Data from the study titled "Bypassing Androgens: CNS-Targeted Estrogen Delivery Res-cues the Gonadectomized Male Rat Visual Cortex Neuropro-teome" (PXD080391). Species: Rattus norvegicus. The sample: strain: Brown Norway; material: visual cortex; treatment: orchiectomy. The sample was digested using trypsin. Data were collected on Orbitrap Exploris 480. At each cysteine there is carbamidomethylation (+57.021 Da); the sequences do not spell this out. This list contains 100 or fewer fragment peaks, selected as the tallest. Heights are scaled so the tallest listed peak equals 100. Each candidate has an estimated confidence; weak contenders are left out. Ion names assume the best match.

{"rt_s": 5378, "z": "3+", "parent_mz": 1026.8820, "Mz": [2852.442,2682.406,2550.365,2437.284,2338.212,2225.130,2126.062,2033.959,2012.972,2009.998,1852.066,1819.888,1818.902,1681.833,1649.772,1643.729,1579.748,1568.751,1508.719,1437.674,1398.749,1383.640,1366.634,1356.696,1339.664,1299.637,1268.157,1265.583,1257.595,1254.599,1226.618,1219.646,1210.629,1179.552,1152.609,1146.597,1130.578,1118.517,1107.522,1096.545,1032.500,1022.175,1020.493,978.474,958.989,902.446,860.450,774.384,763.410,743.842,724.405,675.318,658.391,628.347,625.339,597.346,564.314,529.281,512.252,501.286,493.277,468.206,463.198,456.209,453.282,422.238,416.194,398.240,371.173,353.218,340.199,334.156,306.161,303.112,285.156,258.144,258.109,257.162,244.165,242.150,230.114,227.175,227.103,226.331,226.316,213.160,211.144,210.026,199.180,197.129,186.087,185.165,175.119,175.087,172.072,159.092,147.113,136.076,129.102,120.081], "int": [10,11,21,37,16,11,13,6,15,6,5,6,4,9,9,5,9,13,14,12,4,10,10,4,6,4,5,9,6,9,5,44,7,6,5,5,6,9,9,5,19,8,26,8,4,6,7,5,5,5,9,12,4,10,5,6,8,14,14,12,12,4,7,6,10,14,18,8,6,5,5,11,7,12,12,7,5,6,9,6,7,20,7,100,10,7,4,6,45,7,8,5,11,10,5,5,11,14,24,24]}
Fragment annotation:
ion	m/z
y1	147.11
y3	422.24
y4	493.28
y5	564.31
y7	763.41
y9	1020.49
y10	1107.52
y11	1254.60
y12	1383.64
y14	1568.75
y15	1681.83
y16	1818.90
y17(2+)	978.47
y18	2012.97
y19	2126.06
y20	2225.13
y21	2338.21
y22	2437.28
y23	2550.37
b2	227.18
b4	398.24
b5	529.28
y1-H2O	129.10
y2-H2O	257.16
y2-NH3	258.14
y22-NH3(2+)	1210.63
b5-NH3	512.25
b6-NH3	625.34
b7-NH3	724.41
a2	199.18
a5	501.29
internal LGN	285.16
internal GNM	303.11
internal LGNM	416.19
Imm-F	120.08
Leading candidate: LLGNMIVIVLGHHLGKEFSPCAQAAFQK, near certain
Modifications: only the fixed ones | Elemental formula: C140H224N38O36S2 | Theoretical neutral mass: 3077.6307 Da | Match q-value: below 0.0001 | Order not fixed by the main ion series: G3-N4, G15-K16, P20-C21, A22-Q23, F26-Q27
Apparently also in the isolation window: QTTAAAAATFSEQVGGGSGGAGR (2+, m/z 1026.49): y1 175.12, b2 230.11, y9 675.32, y10 774.38, y11 902.45, y13 1118.52, y14 1265.58, y15 1366.63, y16 1437.67, y17 1508.72, y18 1579.75